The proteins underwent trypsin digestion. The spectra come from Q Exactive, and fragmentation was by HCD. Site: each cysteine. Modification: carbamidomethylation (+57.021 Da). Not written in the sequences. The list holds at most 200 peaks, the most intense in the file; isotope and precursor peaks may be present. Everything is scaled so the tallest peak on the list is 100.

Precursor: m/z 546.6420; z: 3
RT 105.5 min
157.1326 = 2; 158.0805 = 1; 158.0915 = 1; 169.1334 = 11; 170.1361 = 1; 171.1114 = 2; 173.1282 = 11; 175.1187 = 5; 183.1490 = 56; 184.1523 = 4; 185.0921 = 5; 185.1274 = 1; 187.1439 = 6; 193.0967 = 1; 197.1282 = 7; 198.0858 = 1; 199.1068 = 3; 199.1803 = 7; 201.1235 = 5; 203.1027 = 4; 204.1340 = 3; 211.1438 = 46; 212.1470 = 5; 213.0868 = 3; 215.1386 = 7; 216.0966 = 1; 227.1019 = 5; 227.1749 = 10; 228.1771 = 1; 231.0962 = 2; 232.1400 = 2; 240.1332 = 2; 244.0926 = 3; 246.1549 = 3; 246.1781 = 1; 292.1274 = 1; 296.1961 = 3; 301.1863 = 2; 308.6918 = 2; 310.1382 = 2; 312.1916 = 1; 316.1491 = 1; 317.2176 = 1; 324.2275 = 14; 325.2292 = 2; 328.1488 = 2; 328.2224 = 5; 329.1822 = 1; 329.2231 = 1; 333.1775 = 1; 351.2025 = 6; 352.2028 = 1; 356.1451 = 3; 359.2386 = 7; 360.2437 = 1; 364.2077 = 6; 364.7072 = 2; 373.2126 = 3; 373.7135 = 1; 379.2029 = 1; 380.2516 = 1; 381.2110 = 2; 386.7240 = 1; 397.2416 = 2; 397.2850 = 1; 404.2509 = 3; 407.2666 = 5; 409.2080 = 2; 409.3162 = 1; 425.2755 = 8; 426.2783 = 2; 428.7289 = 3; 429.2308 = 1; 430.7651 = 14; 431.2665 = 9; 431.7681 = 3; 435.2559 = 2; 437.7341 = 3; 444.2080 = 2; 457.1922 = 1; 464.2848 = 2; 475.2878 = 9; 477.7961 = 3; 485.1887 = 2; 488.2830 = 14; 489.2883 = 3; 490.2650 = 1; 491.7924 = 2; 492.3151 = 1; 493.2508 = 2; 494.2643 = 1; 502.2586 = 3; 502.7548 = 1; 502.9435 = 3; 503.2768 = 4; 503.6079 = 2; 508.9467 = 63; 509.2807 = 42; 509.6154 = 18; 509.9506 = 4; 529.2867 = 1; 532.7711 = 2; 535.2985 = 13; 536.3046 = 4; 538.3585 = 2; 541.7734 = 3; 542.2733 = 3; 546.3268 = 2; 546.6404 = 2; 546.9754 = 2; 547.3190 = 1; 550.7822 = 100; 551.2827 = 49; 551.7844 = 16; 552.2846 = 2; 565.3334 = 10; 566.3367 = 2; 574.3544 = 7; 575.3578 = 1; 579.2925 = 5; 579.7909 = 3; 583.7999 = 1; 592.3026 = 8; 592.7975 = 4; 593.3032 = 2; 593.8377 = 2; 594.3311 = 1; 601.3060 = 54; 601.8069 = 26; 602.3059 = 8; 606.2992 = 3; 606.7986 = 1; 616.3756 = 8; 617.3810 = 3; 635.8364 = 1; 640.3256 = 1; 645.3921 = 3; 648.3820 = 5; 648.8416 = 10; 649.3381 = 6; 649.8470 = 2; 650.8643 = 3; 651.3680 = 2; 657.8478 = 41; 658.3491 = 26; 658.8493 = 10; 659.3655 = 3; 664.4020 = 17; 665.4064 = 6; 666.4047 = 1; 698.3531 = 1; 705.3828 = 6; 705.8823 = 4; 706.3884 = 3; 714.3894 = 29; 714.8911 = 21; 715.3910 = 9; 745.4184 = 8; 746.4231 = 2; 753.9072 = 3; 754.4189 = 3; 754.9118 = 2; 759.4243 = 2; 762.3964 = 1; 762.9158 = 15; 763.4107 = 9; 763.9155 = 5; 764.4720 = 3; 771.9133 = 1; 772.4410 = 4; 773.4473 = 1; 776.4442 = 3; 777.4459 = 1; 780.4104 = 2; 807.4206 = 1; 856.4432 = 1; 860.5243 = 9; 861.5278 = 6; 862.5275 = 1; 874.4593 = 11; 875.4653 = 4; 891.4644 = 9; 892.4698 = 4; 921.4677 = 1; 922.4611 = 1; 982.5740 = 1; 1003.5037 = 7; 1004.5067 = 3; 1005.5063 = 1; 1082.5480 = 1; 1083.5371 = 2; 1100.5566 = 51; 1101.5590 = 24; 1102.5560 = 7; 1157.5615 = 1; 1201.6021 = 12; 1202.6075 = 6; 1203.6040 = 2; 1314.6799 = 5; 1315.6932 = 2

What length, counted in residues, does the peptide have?
14 residues long.

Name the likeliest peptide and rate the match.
{"IPLLTPEEEKELAR": "99%"}

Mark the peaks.
175.12 (y1), 246.15 (y2), 359.24 (y3), 488.28 (y4), 616.38 (y5), 308.69 (y5++), 745.42 (y6), 373.21 (y6++), 874.46 (y7), 437.73 (y7++), 1003.50 (y8), 502.26 (y8++), 1100.56 (y9), 550.78 (y9++), 1201.60 (y10), 601.31 (y10++), 1314.68 (y11), 657.85 (y11++), 714.39 (y12++), 762.92 (y13++), 508.95 (y13+++), 211.14 (b2), 324.23 (b3), 538.36 (b5), 158.09 (y1-NH3), 364.21 (y6-H2O++), 856.44 (y7-H2O), 428.73 (y7-H2O++), 493.25 (y8-H2O++), 1082.55 (y9-H2O), 1083.54 (y9-NH3), 541.77 (y9-H2O++), 592.30 (y10-H2O++), 648.84 (y11-H2O++), 705.38 (y12-H2O++), 753.91 (y13-H2O++), 183.15 (a2), 546.64 (p+++), 157.13 (int(LA-CO)), 171.11 (int(TP-CO)), 185.13 (int(LA)), 187.14 (int(LT-CO)), 197.13 (int(LT-H2O)), 199.11 (int(TP)), 199.18 (int(LL-CO)), 215.14 (int(LT)), 227.10 (int(PE)), 227.17 (int(LL)), 310.14 (int(TPE-H2O)), 312.19 (int(LTP)), 328.15 (int(TPE)), 328.22 (int(LLT)), 356.15 (int(PEE)), 425.28 (int(PLLT)), 457.19 (int(TPEE)), 485.19 (int(PEEE)), 651.37 (int(PLLTPE)), 184.15 (a2 13C), 212.15 (b2 13C), 228.18 (int(LL) 13C), 325.23 (b3 13C), 329.22 (int(LLT) 13C), 360.24 (y3 13C), 364.71 (y6-H2O++ 13C), 373.71 (y6++ 13C), 426.28 (int(PLLT) 13C), 429.23 (y7-H2O++ 13C), 489.29 (y4 13C), 509.28 (y13+++ 13C), 509.62 (y13+++ 13C2), 509.95 (y13+++ 13C3), 542.27 (y9-H2O++ 13C), 546.98 (p+++ 13C), 551.28 (y9++ 13C), 551.78 (y9++ 13C2), 552.28 (y9++ 13C3), 601.81 (y10++ 13C), 602.31 (y10++ 13C2), 617.38 (y5 13C), 649.34 (y11-H2O++ 13C), 658.35 (y11++ 13C), 658.85 (y11++ 13C2), 705.88 (y12-H2O++ 13C), 706.39 (y12-H2O++ 13C2), 714.89 (y12++ 13C), 715.39 (y12++ 13C2), 746.42 (y6 13C), 763.41 (y13++ 13C), 763.92 (y13++ 13C2), 875.47 (y7 13C), 1004.51 (y8 13C), 1005.51 (y8 13C2), 1101.56 (y9 13C), 1102.56 (y9 13C2), 1202.61 (y10 13C), 1203.60 (y10 13C2), 1315.69 (y11 13C)